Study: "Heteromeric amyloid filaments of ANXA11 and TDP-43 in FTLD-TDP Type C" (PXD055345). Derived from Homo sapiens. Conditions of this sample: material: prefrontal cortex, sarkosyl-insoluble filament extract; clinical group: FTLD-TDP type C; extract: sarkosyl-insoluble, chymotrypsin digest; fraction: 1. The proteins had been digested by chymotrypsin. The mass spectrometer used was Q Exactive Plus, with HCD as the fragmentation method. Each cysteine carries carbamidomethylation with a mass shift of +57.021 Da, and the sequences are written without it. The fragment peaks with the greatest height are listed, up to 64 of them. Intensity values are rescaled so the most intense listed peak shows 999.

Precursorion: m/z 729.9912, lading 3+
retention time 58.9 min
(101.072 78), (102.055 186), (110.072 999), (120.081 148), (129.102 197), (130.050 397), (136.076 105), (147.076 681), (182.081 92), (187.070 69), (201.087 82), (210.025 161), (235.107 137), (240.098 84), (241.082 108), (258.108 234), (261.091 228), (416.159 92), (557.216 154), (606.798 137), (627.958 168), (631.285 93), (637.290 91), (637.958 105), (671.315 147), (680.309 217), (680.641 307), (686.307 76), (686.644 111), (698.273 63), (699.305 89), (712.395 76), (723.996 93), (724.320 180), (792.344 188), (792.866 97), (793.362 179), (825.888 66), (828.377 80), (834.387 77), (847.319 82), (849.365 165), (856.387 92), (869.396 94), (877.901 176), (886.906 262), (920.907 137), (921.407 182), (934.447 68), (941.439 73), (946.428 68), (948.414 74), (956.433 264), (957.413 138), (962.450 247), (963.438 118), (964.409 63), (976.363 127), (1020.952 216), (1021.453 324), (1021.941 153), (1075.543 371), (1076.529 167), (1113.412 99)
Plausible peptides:
  IRDYEDGILHENETSHEM	90%
Modifications: none
Precursor mass error: -1.0 ppm
Explained intensity: 42%
Source protein: Protein mono-ADP-ribosyltransferase PARP4 (PARP4, Q9UKK3)
Residues: 1133-1150
Taxon: Homo sapiens
Precursor neutral mass: 2186.952 Da
Termini: one end was not made by the enzyme
Order not shown by the fragments: I1-D6, N12-E13, T14-S15, H16-M18
Peak annotations: imm(E) (102.055); imm(H) (110.072); imm(Y) (136.076); y2-H2O+ (261.091); y3+ (416.159); y9++ (557.216); b10++ (606.798); b11++ (671.315); p-H2O+++ (723.996); p-NH3+++ (724.320); b6+ (792.344); b13++ (792.866); b13++ iso1 (793.362); b14-H2O++ (834.387); y7+ (847.319); b7+ (849.365); b15-H2O++ (877.901); b15++ (886.906); b16-H2O++ (946.428); b8+ (962.450); y8+ (976.363); b9+ (1075.543); y9+ (1113.412)